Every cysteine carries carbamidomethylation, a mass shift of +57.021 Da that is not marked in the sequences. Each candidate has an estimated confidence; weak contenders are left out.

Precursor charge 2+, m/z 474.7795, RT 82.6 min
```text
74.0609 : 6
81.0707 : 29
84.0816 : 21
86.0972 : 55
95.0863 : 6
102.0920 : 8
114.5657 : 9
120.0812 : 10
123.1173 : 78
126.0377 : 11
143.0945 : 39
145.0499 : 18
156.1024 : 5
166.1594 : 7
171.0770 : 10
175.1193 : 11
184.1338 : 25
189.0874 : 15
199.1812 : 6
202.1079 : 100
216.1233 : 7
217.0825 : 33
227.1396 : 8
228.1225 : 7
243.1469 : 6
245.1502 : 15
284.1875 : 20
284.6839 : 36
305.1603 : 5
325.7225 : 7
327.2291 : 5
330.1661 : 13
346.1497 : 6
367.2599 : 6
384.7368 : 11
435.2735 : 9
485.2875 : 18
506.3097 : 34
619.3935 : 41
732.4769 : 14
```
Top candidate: TDILALFR [0.99]
Mods: none
Formula: C44H73N11O12
Error: +0.5 ppm
Explained intensity: 32%
Protein match: Ribulose bisphosphate carboxylase large chain (rbcL, P24313)
Protein positions: 38-45
Observed mass: 947.544 Da
Residues whose order the peaks leave open: T1-D2, L6-F7
Peak labels:
175.1193	y1
435.2735	y3
506.3097	y4
619.3935	y5
732.4769	y6
217.0825	b2
330.1661	b3
305.1603	y2-NH3
74.0609	a1
189.0874	a2
86.0972	Imm-L/I
120.0812	Imm-F

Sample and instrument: Material from Ectocarpus siliculosus was analysed. The sample: strain: Ec32; material: histones from isolated nuclei; extract: acid-extracted histones, SDS-PAGE gel band, protease digest. Digested with trypsin. For these measurements the instrument was Q Exactive HF-X and fragmentation was done by HCD.